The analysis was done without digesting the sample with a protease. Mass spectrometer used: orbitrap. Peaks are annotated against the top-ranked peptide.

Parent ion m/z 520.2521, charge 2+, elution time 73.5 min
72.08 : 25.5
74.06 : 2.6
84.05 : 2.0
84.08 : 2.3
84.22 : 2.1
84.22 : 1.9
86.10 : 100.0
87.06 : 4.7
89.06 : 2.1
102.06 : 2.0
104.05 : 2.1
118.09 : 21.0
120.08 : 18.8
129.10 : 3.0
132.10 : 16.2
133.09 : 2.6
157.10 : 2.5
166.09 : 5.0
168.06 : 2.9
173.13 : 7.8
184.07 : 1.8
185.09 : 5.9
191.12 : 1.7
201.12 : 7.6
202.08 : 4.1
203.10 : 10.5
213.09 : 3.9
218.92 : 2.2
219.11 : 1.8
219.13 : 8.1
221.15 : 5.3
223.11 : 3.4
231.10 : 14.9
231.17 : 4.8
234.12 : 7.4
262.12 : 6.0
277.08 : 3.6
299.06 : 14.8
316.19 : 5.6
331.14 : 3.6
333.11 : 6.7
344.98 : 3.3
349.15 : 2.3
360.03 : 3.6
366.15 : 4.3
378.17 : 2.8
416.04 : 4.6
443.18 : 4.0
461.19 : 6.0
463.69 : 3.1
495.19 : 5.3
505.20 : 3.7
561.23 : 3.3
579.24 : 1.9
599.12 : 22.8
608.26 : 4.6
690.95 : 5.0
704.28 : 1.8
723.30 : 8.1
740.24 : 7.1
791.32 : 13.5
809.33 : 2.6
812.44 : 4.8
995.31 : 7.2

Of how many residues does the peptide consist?
Residues: 9.

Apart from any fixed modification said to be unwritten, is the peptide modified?
The answer is no.

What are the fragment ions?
{"118.09": "y1", "231.17": "y2", "231.10": "b2", "461.19": "b4", "608.26": "b5", "809.33": "b7", "213.09": "b2-H2O", "443.18": "b4-H2O", "704.28": "b6-H2O", "791.32": "b7-H2O", "74.06": "a1", "203.10": "a2", "173.13": "int. SL-CO", "184.07": "int. NS-H2O", "201.12": "int. SL", "202.08": "int. NS", "234.12": "int. FN-CO", "262.12": "int. FN", "331.14": "int. FNS-H2O", "349.15": "int. FNS", "378.17": "int. TEF", "72.08": "V immonium", "84.05": "E-H2O immonium", "86.10": "L/I immonium", "87.06": "N immonium", "102.06": "E immonium", "120.08": "F immonium"}

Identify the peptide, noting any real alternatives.
TETEFNSLV [confident, 99%]

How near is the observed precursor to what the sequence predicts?
Expected m/z 520.2508; deviation +2.6 ppm.

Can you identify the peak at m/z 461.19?
That peak, m/z 461.19, is b4: the first 4 residues (TETE), charge 1+.

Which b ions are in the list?
b2, b4, b5 and b7.

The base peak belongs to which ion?
The ion observed at m/z 86.10 is L/I immonium. It represents the immonium ion of leucine or isoleucine.